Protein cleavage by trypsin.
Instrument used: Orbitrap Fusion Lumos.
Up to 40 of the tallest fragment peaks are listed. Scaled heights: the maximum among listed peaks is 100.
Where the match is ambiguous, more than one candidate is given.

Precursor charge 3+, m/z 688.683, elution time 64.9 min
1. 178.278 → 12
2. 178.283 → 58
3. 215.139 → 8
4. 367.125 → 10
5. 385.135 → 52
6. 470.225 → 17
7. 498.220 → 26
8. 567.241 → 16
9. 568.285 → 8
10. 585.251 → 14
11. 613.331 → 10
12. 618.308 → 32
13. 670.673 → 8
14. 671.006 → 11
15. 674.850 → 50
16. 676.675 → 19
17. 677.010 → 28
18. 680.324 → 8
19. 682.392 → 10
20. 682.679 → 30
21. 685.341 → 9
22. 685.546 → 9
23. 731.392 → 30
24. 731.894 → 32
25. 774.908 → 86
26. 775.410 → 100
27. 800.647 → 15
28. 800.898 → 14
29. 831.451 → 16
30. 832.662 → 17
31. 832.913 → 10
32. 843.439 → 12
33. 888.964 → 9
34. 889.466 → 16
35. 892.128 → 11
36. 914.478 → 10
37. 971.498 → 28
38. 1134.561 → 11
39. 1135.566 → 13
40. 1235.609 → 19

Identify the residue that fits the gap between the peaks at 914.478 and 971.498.
The observed gap, 57.020, agrees with the residue mass of glycine (G), 57.021.

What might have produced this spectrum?
* EGTDLSIITYGAMVHESLK - firm

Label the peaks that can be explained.
y5 (613.331) | y7 +MV (843.439) | y8 +A (914.478) | y9 +G (971.498) | y10 +Y (1134.561) | y11 +T (1235.609) | y11²⁺ (618.308) | y12²⁺ +I (674.850) | y13²⁺ +I (731.392) | y14²⁺ +S (774.908) | y15²⁺ +L (831.451) | y16²⁺ +D (888.964) | b4-H2O (385.135) | b5-H2O (498.220) | b6-H2O (585.251) | precursor-H2O³⁺ (682.679) | int(IT) (215.139) | y13²⁺ isotope (731.894) | y14²⁺ isotope (775.410) | y16²⁺ isotope (889.466) | y10 isotope (1135.566)